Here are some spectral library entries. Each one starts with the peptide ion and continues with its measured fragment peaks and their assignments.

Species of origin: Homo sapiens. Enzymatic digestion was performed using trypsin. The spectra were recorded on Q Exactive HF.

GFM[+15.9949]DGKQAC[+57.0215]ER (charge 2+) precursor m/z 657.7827
123.952;19.6
129.102;81.6
134.633;21.1
175.118;78.0 y1
177.102;91.3 a2
205.098;27.2 b2
227.114;21.6
285.154;23.2
369.223;76.4
442.303;35.1
512.276;26.1
535.232;27.4 y4
555.738;24.6 y9^2
625.779;95.7
640.369;23.3
644.066;21.4
663.284;100.0 y5
848.400;29.0 y7
963.439;69.9 y8
Posterior probability: 0.99

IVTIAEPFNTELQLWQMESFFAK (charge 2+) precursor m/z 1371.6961
120.081;16.4 immonium F
147.112;12.9 y1
185.128;21.1 IA internal
185.165;33.2 a2
187.144;43.0 TI-CO internal
201.087;23.8 AE internal
201.123;19.0 y2-NH3
213.160;48.5 b2
215.139;35.0 TI internal
217.132;18.6 PF-CO internal
218.150;17.1 y2
243.133;8.3 EL internal
245.129;21.3 PF internal
270.180;10.7
286.176;44.3 TIA internal
296.196;100.0 b3-H2O
314.169;33.7 IAE internal
314.207;85.1 b3
359.170;27.9 PFN internal
365.218;30.0 y3
367.236;15.8
381.286;11.9
385.245;46.4 VTIA internal
397.207;32.2
399.258;11.5
399.302;9.5
409.280;30.5 b4-H2O
413.238;11.9
415.217;33.9 TIAE internal
442.208;9.6
447.187;11.4
460.214;14.7
480.318;15.5 b5-H2O
496.276;33.2
498.327;16.6 b5
510.292;18.8
512.286;16.6 y4
514.287;25.5
528.301;15.9
553.239;9.3
571.249;16.0
589.260;23.7 PFNTE internal
599.312;34.8 y5
609.359;13.7 b6-H2O
627.371;10.3 b6
702.345;16.2 PFNTEL internal
728.362;21.9 y6
813.375;13.4
830.398;13.6
859.399;31.8 y7
926.456;9.7
943.478;12.8
970.430;18.3 y8-NH3
987.459;33.4 y8
1050.493;8.4
1173.537;55.5 y9
1234.116;9.9
1286.618;30.4 y10
1397.645;11.6 y11-NH3
1414.695;20.2 y11
1415.671;8.4
1527.778;14.7 y12
1528.744;11.6
2116.005;24.4 y17
Posterior probability: 0.99

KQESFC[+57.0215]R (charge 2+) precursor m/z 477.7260
110.071;28.0
120.081;10.2 immonium F
128.694;8.8
129.103;100.0
130.086;16.3
136.076;12.2
147.112;27.4
147.557;6.5
156.140;9.8
175.119;14.3 y1
209.166;9.4
318.124;9.7 y2-NH3
376.222;7.3
569.250;12.4 y4
693.315;8.2
698.294;52.2 y5
826.354;57.0 y6
Posterior probability: 0.99